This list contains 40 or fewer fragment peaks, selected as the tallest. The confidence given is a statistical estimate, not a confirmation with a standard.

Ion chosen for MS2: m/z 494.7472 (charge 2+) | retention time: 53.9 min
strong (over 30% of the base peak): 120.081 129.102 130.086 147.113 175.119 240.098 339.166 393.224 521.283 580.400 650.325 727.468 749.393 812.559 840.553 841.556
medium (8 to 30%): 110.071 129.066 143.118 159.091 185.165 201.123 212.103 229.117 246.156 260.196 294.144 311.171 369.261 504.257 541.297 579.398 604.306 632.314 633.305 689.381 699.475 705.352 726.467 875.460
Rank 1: [-17.0265]-QQVEQFAR 0.99
Modified residues: cyclisation to pyroglutamate on the N-terminus
Formula: C43H65N13O14
Backbone bonds with an ion: 6 of 7
Protein: Serine hydroxymethyltransferase (Shmt2, A6HQW0)
Protein positions: 504-511
Explained peaks:
m/z 120.081: imm F
m/z 175.119: y1
m/z 201.123: internal VE-28
m/z 212.103: a2
m/z 229.117: internal VE
m/z 240.098: b2
m/z 246.156: y2
m/z 311.171: a3
m/z 339.166: b3
m/z 393.224: y3
m/z 504.257: y4-17
m/z 521.283: y4
m/z 632.314: y5-18
m/z 650.325: y5
m/z 749.393: y6

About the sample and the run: The sample derives from Rattus norvegicus. Conditions of this sample: strain: BXH6 recombinant inbred; material: liver; genotype: Tuft1 nonsense mutant. Cleaved with trypsin. These are HCD spectra acquired on Orbitrap Exploris 480.